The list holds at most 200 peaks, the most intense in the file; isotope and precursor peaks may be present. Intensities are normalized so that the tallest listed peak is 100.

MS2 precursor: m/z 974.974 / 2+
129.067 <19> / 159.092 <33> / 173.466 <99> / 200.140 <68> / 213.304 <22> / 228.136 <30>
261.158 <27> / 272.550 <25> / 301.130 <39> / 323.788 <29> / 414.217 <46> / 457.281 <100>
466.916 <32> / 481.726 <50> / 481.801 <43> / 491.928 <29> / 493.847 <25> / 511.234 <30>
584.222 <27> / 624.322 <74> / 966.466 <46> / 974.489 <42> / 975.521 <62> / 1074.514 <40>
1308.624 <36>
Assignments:
  159.092 W immonium
  200.140 a(2)
  228.136 b(2)
  261.158 y(2)
  301.130 internal WN
  414.217 b(3)
  457.281 y(4)
  511.234 b(4)-17
  624.322 b(5)-17
  966.466 parent-17^2+
  1074.514 y(10)
  1308.624 y(12)
Top hit: QVWNIFSEASNSEPVNK (confidence 0.90)
Modified residues: none | Formula: C86H129N23O29 | Calculated mass: 1947.9327 Da | Backbone bonds with an ion: 6 of 16 | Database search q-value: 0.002 | Organism: Homo sapiens | Precursor neutral mass: 1947.933 Da | Termini: one end was not made by the enzyme | Stretches of unproven order: Q1-V2, N4-I5, F6-S7, E8-E13, P14-V15, N16-K17

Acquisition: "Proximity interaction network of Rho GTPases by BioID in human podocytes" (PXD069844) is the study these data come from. The specimen is from Homo sapiens. Experimental condition: material: immortalized podocytes, streptavidin pulldown; treatment: BioID bait Rac1; genotype: nucleotide-free mutant. Enzyme used for proteolysis: trypsin. Spectrometer: Orbitrap Fusion.